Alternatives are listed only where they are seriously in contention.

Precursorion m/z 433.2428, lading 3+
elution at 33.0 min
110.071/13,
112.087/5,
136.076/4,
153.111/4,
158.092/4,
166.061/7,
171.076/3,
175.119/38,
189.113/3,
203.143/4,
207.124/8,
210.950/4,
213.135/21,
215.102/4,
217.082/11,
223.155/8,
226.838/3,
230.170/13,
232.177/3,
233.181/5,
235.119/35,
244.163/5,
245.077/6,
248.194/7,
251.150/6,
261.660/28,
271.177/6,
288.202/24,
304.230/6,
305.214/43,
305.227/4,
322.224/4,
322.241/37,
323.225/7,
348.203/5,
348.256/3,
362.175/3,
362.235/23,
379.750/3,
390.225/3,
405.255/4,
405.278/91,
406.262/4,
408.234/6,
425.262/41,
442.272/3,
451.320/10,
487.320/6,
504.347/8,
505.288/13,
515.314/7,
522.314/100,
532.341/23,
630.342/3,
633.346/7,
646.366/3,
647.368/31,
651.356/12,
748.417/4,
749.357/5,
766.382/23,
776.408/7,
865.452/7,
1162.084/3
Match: [+304.2071]-QVN[+0.9840]EPHIR (prob. 0.99)
Mods: a TMTpro tag on the N-terminus and deamidation on N3
Molecular formula: C50[13C]7H93N15[15N]2O17
Precursor error: -3.5 ppm
Protein's organism: Homo sapiens
Precursor neutral mass: 1296.707 Da
Order not fixed by the main ion series: none
Annotated peaks:
  175.12 y1
  288.20 y2
  425.26 y3
  213.14 y3++
  522.31 y4
  261.66 y4++
  651.36 y5
  766.38 y6
  865.45 y7
  532.34 b2
  647.37 b3
  776.41 b4
  158.09 y1-NH3
  271.18 y2-NH3
  408.23 y3-NH3
  505.29 y4-NH3
  633.35 y5-H2O
  749.36 y6-NH3
  515.31 b2-NH3
  630.34 b3-NH3
  405.28 a1
  504.35 a2
  748.42 a4
  207.12 PH-CO internal
  215.10 VN[+0.9840] internal
  217.08 N[+0.9840]E-CO internal
  223.16 HI-CO internal
  235.12 PH internal
  245.08 N[+0.9840]E internal
  251.15 HI internal
  348.20 PHI internal
  110.07 imm. H
  112.09 imm. R-NH3
  305.21 cleaved tag

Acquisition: Sampled organism(s): Homo sapiens. Proteolytic enzyme: trypsin. For these measurements the instrument was Orbitrap Exploris 480 and fragmentation was done by HCD.